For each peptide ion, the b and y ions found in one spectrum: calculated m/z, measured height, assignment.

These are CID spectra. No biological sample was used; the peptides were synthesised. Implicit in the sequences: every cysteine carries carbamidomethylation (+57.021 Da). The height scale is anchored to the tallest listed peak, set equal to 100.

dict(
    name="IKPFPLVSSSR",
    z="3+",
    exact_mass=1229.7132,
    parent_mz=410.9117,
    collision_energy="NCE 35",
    Mz=np.array([175.119, 218.611, 242.186, 243.657, 262.151, 268.145, 292.184, 339.239, 349.183, 373.214, 398.260, 436.215, 441.776, 485.292, 486.307, 495.274, 535.283, 559.322, 583.360, 648.367, 696.444, 745.420, 795.513]),
    abundance=np.array([2, 19, 9, 2, 8, 17, 8, 1, 100, 6, 76, 91, 39, 7, 10, 37, 48, 4, 2, 4, 18, 2, 5]),
    assignment=["y1", "y4++", "b2", "b4++", "y2", "y5++", "b5++", "b3", "y3", "y7++", "b7++", "y4", "b8++", "b9++", "b4", "y9++", "y5", "y10++", "b5", "y6", "b6", "y7", "b7"]
)

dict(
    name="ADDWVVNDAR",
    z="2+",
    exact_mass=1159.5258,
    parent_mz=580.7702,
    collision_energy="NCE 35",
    Mz=np.array([175.119, 187.071, 246.156, 302.098, 361.183, 430.225, 475.226, 487.738, 488.178, 545.252, 574.294, 587.246, 673.363, 686.314, 800.357, 859.442, 915.384, 974.469, 986.421]),
    abundance=np.array([2, 3, 17, 19, 11, 3, 57, 1, 43, 6, 100, 8, 74, 33, 6, 15, 10, 8, 5]),
    assignment=["y1", "b2", "y2", "b3", "y3", "y7++", "y4", "y8++", "b4", "y9++", "y5", "b5", "y6", "b6", "b7", "y7", "b8", "y8", "b9"]
)

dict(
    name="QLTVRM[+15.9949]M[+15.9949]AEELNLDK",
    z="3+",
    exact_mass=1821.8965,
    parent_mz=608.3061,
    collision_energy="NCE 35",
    Mz=np.array([242.150, 245.137, 262.140, 375.224, 430.722, 489.267, 598.367, 602.351, 691.326, 731.393, 740.860, 791.384, 838.903, 860.436, 931.473]),
    abundance=np.array([1, 3, 2, 2, 1, 4, 4, 100, 22, 10, 7, 23, 1, 8, 3]),
    assignment=["b2", "y4++", "y2", "y3", "y7++", "y4", "b5", "y5", "y11++", "y6", "y12++", "y13++", "b14++", "y7", "y8"]
)

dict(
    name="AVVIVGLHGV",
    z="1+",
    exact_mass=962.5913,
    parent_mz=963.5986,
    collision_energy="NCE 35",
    Mz=np.array([312.167, 383.265, 425.251, 482.334, 539.355, 581.341, 652.439, 694.425, 789.498, 793.493, 846.520]),
    abundance=np.array([21, 6, 5, 31, 25, 27, 35, 18, 100, 9, 50]),
    assignment=["y3", "b4", "y4", "b5", "b6", "y6", "b7", "y7", "b8", "y8", "b9"]
)

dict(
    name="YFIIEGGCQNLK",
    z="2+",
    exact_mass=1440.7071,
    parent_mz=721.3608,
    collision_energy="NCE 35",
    Mz=np.array([260.197, 311.139, 374.240, 424.223, 453.211, 502.298, 509.753, 537.307, 566.295, 639.829, 662.329, 666.350, 776.372, 780.393, 905.415, 940.423, 1018.499, 1068.482, 1131.583, 1182.525, 1278.651, 1295.609]),
    abundance=np.array([2, 36, 8, 40, 1, 6, 13, 16, 19, 3, 9, 35, 100, 5, 89, 5, 64, 7, 31, 6, 2, 18]),
    assignment=["y2", "b2", "y3", "b3", "y8++", "y4", "y9++", "b4", "y10++", "y11++", "y5", "b5", "y7", "b7", "y8", "b8", "y9", "b9", "y10", "b10", "y11", "b11"]
)

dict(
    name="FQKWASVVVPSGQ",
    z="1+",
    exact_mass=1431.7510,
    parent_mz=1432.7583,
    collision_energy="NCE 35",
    Mz=np.array([590.309, 661.346, 748.378, 772.420, 847.446, 946.515, 1029.536, 1045.583, 1142.636, 1157.631, 1229.668, 1286.689]),
    abundance=np.array([2, 4, 2, 2, 15, 21, 2, 100, 2, 3, 4, 7]),
    assignment=["b4", "b5", "b6", "y8", "b7", "b8", "y10", "b9", "b10", "y11", "b11", "b12"]
)

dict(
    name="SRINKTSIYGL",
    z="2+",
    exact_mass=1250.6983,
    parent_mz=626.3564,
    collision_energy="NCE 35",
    Mz=np.array([189.123, 244.140, 300.185, 350.709, 352.187, 357.224, 391.226, 448.248, 450.767, 465.271, 471.267, 532.298, 552.303, 560.809, 582.840, 599.362, 653.350, 700.410, 781.445, 787.442, 895.488, 900.526, 1008.572, 1063.589, 1120.611]),
    abundance=np.array([4, 9, 2, 2, 37, 8, 2, 2, 10, 11, 34, 27, 7, 16, 7, 50, 3, 18, 5, 11, 4, 100, 5, 6, 2]),
    assignment=["y2", "b2", "b5++", "b6++", "y3", "b3", "y7++", "y8++", "b8++", "y4", "b4", "b9++", "y5", "b10++", "y10++", "b5", "y6", "b6", "y7", "b7", "y8", "b8", "y9", "b9", "b10"]
)

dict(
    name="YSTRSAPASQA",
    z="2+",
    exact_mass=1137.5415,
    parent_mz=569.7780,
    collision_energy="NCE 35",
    Mz=np.array([218.114, 251.103, 305.146, 376.183, 382.190, 417.709, 444.730, 461.225, 473.235, 488.246, 508.251, 525.254, 544.273, 595.283, 631.305, 666.321, 763.373, 787.406, 834.410, 888.453, 921.442, 975.485]),
    abundance=np.array([5, 1, 8, 1, 1, 3, 1, 11, 69, 2, 8, 100, 8, 2, 3, 73, 3, 2, 27, 3, 22, 1]),
    assignment=["y2", "b2", "y3", "y4", "b7++", "b8++", "y9++", "b9++", "y5", "y10++", "b4", "b10++", "y6", "b5", "y7", "b6", "b7", "y8", "b8", "y9", "b9", "y10"]
)